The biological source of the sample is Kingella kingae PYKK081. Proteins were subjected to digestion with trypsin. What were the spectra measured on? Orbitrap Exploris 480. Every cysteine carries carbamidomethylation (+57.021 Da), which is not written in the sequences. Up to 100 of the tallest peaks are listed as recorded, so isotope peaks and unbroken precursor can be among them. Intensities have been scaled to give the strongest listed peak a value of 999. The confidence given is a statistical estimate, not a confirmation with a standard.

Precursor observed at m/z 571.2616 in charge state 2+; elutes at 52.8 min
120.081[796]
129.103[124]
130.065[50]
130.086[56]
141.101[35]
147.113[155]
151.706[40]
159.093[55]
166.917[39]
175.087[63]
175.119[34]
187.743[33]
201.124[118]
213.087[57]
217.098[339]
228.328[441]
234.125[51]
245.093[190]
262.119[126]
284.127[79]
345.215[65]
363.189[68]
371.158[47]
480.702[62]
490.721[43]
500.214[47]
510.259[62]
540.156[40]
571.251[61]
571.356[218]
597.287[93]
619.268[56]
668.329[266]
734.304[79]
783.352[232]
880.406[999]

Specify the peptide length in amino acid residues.
10 residues long.

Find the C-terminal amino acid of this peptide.
K = lysine.

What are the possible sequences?
FNPDASFTDK
Match probability: 99%

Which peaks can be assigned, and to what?
Imm-F = 120.081, y1-H2O = 129.103, y1-NH3 = 130.086, y1 = 147.113, int(PD) = 213.087, a2 = 234.125, b2-NH3 = 245.093, b2 = 262.119, int(PDA) = 284.127, y3 = 363.189, int(PDAS) = 371.158, y4 = 510.259, y5 = 597.287, y6 = 668.329, y7 = 783.352, y8 = 880.406